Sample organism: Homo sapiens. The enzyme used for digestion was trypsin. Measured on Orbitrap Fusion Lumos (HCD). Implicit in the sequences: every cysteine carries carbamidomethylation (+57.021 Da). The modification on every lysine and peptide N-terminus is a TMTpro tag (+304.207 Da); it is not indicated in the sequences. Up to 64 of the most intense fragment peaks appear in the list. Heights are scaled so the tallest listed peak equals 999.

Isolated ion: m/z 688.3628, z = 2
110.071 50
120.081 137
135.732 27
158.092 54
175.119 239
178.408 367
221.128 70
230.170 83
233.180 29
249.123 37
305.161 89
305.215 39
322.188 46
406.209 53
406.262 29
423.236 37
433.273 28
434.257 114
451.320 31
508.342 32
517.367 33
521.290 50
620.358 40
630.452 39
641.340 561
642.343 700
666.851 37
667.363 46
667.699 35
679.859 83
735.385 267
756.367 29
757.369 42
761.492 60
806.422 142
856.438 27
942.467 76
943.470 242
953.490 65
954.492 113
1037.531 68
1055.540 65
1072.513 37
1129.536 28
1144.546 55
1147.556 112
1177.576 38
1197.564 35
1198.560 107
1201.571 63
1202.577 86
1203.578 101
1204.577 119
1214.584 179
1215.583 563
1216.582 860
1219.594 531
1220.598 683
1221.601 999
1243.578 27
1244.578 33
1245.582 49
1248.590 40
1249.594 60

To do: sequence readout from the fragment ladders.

Since the precursor at m/z 688.3628 has charge 2+, its neutral mass is 1374.711 Da.

Series: y; read from: C-terminus; start: water plus a proton (19.018):
y1 175.119: +156.101 = R
y2 322.188: +147.069 = F
y3 423.236: +101.048 = T
y5 641.340: +218.104 = a gap that could be A + F
y6 756.367: +115.027 = D
y8 942.467: +186.100 = a gap that could be S + V
Going from the last y ion to the whole peptide (MH+): 433.25 = E with the terminal +304.21

b ions, from the N-terminus, starting at a proton (1.007):
b1 434.257: +433.250 = E with the terminal +304.21
b2 521.290: +87.033 = S
b3 620.358: +99.068 = V
b4 735.385: +115.027 = D
b5 806.422: +71.037 = A
b6 953.490: +147.068 = F
Gap between the last b ion and the whole peptide (MH+, less water): 404.22 = a stretch of undetermined residues

ESVDAFTFR, calculated mass 1374.710 Da, is the peptide that was matched.

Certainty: 99%
Peaks accounted for: 641.340 (y5), 735.385 (b4), 175.119 (y1), 806.422 (b5), 120.081 (imm F), 434.257 (b1), 305.161 (y2-NH3), 942.467 (y8), 953.490 (b6), 158.092 (y1-NH3), 406.209 (y3-NH3), 521.290 (b2), 322.188 (y2), 620.358 (b3), 305.215 (cleaved tag), 423.236 (y3), 756.367 (y6), 406.262 (a1)